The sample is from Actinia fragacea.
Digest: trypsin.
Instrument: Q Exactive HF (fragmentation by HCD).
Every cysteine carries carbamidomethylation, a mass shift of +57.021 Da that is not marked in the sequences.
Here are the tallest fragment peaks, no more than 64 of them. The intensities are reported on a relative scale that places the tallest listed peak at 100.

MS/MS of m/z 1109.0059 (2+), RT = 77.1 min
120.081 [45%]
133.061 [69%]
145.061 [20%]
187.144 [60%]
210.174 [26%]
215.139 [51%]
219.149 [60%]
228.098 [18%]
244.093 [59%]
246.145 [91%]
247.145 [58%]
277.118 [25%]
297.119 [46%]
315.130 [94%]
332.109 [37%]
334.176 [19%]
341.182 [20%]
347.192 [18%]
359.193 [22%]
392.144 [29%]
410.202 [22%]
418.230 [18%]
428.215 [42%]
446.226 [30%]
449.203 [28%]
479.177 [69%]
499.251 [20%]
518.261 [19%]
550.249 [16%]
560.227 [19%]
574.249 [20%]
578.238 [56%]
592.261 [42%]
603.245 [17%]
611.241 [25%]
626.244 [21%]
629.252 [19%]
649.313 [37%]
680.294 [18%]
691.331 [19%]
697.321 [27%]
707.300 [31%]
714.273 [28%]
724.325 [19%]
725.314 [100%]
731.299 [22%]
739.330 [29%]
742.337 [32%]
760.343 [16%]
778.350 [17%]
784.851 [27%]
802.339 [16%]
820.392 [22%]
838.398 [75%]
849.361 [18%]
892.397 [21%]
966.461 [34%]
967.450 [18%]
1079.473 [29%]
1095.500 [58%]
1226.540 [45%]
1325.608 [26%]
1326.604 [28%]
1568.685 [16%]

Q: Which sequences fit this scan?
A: FVSDEFIQEMVNEASGSTIN
Chance of being right: 99%

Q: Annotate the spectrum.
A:
- b6, 725.314
- internal NEA, 315.130
- y2, 246.145
- b7, 838.398
- y1, 133.061
- internal SDEF, 479.177
- internal TI-CO, 187.144
- a2, 219.149
- internal NE, 244.093
- b2, 247.145
- b9, 1095.500
- internal TI, 215.139
- internal NEA-H2O, 297.119
- immonium F, 120.081
- b10, 1226.540
- y7, 649.313
- internal SDE, 332.109
- b8, 966.461
- b6-H2O, 707.300
- internal DEF, 392.144
- b4, 449.203
- b11 13C, 1326.604
- a6, 697.321
- b11, 1325.608
- internal EF, 277.118
- internal GSTI, 359.193
- b7-H2O, 820.392
- y9, 892.397
- internal SG, 145.061
- b3, 334.176
- internal EFIQ, 518.261
- y3, 347.192
- y8, 778.350
- y8-H2O, 760.343
- b13, 1568.685

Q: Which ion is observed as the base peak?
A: The m/z 725.314 peak is b6, meaning the first 6 residues (FVSDEF), charge 1+.

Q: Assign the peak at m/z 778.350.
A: m/z 778.350 = y8; the last 8 residues (EASGSTIN), charge 1+.

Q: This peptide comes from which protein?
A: Myosin regulatory light polypeptide 9-like (LOC116302469, A0A6P8ILE7, Actinia tenebrosa), residues 63 to 82.

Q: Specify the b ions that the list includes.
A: b2, b3, b4, b6, b7, b8, b9, b10, b11 and b13.